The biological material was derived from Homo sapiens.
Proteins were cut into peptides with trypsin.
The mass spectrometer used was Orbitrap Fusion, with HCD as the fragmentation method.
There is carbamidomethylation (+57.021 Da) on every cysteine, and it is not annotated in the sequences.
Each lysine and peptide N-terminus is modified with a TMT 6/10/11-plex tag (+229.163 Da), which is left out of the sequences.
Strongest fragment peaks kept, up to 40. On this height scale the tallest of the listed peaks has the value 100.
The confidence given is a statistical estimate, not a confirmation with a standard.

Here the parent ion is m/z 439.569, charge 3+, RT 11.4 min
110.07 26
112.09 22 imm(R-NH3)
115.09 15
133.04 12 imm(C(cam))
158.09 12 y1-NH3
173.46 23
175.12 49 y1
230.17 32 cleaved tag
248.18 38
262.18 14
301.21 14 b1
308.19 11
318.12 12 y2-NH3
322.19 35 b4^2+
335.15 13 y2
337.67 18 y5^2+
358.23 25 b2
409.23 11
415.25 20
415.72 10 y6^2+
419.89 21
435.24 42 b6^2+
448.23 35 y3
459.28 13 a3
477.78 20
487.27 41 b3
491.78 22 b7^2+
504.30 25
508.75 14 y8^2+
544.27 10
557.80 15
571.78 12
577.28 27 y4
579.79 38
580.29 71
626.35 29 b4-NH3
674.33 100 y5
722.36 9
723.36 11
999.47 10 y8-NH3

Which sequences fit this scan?
AGERPELCR - firm, 99%

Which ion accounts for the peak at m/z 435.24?
Ion b6^2+ is the peak at m/z 435.24: the first 6 residues (AGERPE), charge 2+.

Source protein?
1-phosphatidylinositol 4,5-bisphosphate phosphodiesterase gamma-1 (PLCG1, P19174), residues 240 to 248.